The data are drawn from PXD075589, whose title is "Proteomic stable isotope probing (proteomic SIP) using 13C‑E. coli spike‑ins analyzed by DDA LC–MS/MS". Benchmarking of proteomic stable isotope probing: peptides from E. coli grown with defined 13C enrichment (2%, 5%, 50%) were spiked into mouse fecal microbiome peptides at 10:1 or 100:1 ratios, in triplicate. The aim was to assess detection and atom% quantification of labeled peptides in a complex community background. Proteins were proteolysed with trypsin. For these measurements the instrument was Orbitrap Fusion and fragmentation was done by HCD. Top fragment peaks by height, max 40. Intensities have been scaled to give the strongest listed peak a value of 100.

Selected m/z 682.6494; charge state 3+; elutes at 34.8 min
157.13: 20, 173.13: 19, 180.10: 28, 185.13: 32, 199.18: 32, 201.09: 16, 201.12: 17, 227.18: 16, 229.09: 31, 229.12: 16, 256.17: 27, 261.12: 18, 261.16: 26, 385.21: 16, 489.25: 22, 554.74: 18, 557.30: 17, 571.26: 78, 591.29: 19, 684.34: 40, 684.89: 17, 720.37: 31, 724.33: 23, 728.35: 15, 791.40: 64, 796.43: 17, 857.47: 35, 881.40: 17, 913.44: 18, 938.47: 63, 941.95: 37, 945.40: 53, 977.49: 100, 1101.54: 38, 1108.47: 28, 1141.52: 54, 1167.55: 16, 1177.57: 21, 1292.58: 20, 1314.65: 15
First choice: RAELSYAFYGC(+57.02)HC(+57.02)GLGGK
Confidence: fairly confident, 90%
Mods: carbamidomethylation on C11 and carbamidomethylation on C13; Chemical formula: C89H132N26O26S2; Matched intensity: 36%; Bond coverage: 8 of 17; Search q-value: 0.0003; Observed mass: 2044.926 Da; Stretches of unproven order: R1-S5, G10-C11, C13-L15, G16-K18
Peak identities: b7+ (791.40) | b8+ (938.47) | y9+ (945.40) | b9+ (1101.54) | b6+ (720.37) | y10+ (1108.47) | y3+ (261.16) | y6+ (591.29) | internal LS-CO (173.13) | y10++ (554.74) | internal LS (201.12) | b5+ (557.30) | internal AE (201.09) | y7+ (728.35)